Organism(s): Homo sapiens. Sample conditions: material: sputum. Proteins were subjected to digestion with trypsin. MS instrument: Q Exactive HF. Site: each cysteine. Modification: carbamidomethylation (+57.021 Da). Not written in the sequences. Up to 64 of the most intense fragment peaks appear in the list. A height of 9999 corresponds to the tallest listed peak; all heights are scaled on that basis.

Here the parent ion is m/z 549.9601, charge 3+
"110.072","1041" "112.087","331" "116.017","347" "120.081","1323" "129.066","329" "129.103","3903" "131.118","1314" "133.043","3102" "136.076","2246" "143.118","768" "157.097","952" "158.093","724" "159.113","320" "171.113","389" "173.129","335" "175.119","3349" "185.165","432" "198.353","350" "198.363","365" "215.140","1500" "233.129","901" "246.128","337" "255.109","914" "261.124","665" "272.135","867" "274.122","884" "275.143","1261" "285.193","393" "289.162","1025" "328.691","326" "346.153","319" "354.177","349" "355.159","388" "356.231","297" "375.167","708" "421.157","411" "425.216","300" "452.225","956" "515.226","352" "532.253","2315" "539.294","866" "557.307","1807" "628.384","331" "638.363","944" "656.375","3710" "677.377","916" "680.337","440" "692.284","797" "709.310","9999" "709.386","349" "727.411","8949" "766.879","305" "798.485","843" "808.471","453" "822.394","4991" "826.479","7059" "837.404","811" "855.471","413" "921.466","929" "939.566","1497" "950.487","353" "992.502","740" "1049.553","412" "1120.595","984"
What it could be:
#1 KGVAGGSVAVLCPYNR	99%
Modified residues: only the fixed ones
Elemental formula: C71H118N22O21S
Calculated monoisotopic mass: 1646.8563 Da
Mass error: +1.3 ppm
Explained intensity: 83%
Bonds covered: 11 of 15
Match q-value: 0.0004
Protein: Polymeric immunoglobulin receptor (PIGR, P01833)
Protein's organism: Homo sapiens
Ions assigned: 175.119 is y1; 289.162 is y2; 452.225 is y3; 275.143 is y4^2+; 709.310 is y5; 355.159 is y5^2+; 822.394 is y6; 921.466 is y7; 992.502 is y8; 285.193 is b3; 356.231 is b4; 557.307 is b7; 656.375 is b8; 328.691 is b8^2+; 727.411 is b9; 826.479 is b10; 939.566 is b11; 158.093 is y1-17; 272.135 is y2-17; 532.253 is y4-17; 692.284 is y5-17; 539.294 is b7-18; 638.363 is b8-18; 808.471 is b10-18; 798.485 is a10; 129.066 is internal AG; 129.103 is internal GV-28; 143.118 is internal VA-28; 157.097 is internal GV; 171.113 is internal VA; 233.129 is internal PY-28; 246.128 is internal LC-28; 261.124 is internal PY; 274.122 is internal LC; 375.167 is internal PYN; 421.157 is internal CPY; 112.087 is Imm-R-17; 133.043 is Imm-C(cam); 136.076 is Imm-Y